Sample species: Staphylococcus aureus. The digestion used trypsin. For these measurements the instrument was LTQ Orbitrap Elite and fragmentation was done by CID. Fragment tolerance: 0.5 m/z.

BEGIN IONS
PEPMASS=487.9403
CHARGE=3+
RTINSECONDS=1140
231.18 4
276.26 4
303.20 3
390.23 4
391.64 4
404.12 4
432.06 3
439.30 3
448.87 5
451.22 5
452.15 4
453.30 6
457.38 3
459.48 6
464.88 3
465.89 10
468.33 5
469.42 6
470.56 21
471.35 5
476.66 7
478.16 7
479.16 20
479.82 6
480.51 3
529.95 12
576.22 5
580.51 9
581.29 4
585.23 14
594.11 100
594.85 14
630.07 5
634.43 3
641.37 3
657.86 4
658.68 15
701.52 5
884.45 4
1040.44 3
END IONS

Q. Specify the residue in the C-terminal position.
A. Lysine, symbol K.

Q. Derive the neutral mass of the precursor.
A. In daltons, 1460.799, from (m/z − 1.00728) × 3.

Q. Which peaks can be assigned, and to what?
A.
276.26	b2
303.20	y3
404.12	b3
459.48	b7^2
480.51	y8^2
529.95	y9^2
580.51	b9^2
585.23	y10-H2O^2 or y10-NH3^2
594.11	y10^2
630.07	b10^2
641.37	b5-H2O
657.86	y11^2
658.68	b11^2

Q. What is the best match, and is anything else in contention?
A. FKQVREEIEVGK
Est. probability: 0.99

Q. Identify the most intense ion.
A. What appears at m/z 594.11 is y10^2, namely the last 10 residues (QVREEIEVGK), charge 2+.